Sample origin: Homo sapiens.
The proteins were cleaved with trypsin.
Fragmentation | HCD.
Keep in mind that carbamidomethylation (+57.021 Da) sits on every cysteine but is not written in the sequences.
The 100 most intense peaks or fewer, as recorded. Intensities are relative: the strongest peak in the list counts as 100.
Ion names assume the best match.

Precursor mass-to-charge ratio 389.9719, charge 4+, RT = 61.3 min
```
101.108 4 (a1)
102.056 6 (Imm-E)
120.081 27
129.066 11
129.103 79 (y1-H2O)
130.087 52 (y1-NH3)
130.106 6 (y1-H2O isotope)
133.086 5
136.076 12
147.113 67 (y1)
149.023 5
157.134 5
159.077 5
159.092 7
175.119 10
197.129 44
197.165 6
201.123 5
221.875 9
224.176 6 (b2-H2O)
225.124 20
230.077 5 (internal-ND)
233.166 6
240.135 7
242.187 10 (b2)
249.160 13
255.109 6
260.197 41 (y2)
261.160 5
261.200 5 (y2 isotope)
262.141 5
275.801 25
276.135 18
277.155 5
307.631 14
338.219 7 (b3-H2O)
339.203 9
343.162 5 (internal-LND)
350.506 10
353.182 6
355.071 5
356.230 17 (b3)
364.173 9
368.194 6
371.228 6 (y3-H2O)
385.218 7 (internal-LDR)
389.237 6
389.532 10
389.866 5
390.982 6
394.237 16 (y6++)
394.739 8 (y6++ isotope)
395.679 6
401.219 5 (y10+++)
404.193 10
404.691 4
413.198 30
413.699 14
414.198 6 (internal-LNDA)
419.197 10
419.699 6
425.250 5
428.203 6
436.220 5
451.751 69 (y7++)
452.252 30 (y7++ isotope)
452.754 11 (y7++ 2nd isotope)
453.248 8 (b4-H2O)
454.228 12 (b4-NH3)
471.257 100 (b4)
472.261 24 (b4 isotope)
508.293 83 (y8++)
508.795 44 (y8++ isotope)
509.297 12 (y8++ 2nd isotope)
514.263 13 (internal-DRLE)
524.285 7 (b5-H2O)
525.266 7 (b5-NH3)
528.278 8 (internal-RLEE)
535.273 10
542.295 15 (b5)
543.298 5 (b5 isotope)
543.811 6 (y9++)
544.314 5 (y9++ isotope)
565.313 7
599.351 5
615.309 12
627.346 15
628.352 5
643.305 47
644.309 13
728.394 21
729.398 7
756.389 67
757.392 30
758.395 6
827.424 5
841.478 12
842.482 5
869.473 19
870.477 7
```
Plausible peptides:
#1 KLNDALDRLEELK [99%]
Mods: none | Calculated monoisotopic mass: 1555.8570 Da | Explained intensity: 53% | Backbone bonds with an ion: 8 of 12 | Protein: Microtubule-actin cross-linking factor 1, isoforms 6/7 (MACF1, O94854) | Organism: Homo sapiens | Neutral mass: 1555.858 Da